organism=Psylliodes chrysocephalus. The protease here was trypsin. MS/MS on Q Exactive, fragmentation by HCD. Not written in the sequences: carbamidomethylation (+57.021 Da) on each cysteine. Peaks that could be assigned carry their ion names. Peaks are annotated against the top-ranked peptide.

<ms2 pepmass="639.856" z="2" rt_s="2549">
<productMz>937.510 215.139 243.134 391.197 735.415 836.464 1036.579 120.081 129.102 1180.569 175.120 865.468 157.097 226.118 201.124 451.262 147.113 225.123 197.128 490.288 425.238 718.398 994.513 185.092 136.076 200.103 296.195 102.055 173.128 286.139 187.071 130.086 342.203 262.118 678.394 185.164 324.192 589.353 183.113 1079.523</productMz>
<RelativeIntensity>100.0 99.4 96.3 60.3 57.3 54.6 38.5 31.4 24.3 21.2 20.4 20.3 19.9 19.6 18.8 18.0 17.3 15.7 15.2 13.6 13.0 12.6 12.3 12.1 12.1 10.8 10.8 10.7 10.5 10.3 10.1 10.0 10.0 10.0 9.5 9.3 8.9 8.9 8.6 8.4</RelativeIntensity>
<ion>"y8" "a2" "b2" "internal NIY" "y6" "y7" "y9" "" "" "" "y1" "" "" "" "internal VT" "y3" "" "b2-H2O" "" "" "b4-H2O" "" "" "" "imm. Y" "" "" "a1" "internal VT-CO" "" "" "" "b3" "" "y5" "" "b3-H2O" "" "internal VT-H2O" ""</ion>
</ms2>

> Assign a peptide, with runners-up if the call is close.
ELVTTGNIYLR [99%]
Further peaks fit a co-eluting peptide: VGEEFEVTIEK (2+), giving 147.113 = y1, 157.097 = b2, 286.139 = b3, 490.288 = y4, 589.353 = y5, 718.398 = y6, 865.468 = y7, 994.513 = y8, 1180.569 = y10